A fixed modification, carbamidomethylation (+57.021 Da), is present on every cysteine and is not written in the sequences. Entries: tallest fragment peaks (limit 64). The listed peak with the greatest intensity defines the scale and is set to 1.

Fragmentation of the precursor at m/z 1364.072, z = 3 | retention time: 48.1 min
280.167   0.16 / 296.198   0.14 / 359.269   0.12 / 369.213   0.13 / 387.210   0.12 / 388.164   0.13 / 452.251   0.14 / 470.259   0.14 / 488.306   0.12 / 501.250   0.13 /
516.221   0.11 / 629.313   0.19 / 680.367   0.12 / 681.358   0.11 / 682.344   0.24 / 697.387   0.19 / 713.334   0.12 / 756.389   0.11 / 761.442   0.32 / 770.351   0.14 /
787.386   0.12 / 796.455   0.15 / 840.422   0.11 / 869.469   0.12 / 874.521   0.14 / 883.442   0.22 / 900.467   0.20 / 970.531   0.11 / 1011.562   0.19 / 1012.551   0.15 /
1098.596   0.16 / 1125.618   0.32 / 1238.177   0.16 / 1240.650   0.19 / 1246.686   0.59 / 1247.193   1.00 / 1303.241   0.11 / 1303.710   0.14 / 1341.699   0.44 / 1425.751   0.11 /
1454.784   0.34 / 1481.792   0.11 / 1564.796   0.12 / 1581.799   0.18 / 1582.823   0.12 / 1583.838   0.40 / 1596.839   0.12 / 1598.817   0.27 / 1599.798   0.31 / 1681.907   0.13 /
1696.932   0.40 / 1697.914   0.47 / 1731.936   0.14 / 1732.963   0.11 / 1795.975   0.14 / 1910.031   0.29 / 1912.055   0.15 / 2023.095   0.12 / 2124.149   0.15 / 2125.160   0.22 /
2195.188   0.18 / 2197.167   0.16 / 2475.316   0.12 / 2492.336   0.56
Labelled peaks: 359.269 -> y3, 369.213 -> internal PSIA, 387.210 -> b3, 388.164 -> internal CLN, 470.259 -> internal LENI, 488.306 -> y4, 501.250 -> b4, 516.221 -> internal CLNQ, 629.313 -> b5, 713.334 -> b6-NH3, 761.442 -> y7, 770.351 -> b7-NH3, 787.386 -> b7, 874.521 -> y8, 883.442 -> b8-NH3, 900.467 -> b8, 1125.618 -> y10, 1238.177 -> y23-NH3(2+), 1240.650 -> y11, 1246.686 -> y23(2+), 1247.193 -> y23(2+) 13C, 1303.241 -> y24(2+), 1341.699 -> y12, 1454.784 -> y13, 1581.799 -> b14-NH3, 1583.838 -> y14, 1598.817 -> b14, 1599.798 -> b29-H2O(2+), 1696.932 -> y15, 1795.975 -> y16, 1910.031 -> y17, 2023.095 -> y18, 2124.149 -> y19, 2125.160 -> y19 13C, 2195.188 -> y20, 2475.316 -> y23-NH3, 2492.336 -> y23
Interpretation: LCLNQTGIQTLENIPSIATLNVLELTDNHLSSVEVLK [secure, 99%]
Matched intensity: 69% | Order taken from the database: L1-L3, T6-G7, Q9-N13, P15-I17, N28-H29, S31-V33, V35-K37

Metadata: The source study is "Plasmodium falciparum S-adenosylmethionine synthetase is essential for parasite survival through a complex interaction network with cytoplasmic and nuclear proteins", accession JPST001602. The sample: organism: Plasmodium falciparum; strain: NF54; extract: streptavidin pull-down of biotinylated proteins; method: nanoLC-MS/MS Orbitrap Exploris 480 DDA positive mode. Proteolysis was carried out with trypsin. The fragments were produced by HCD.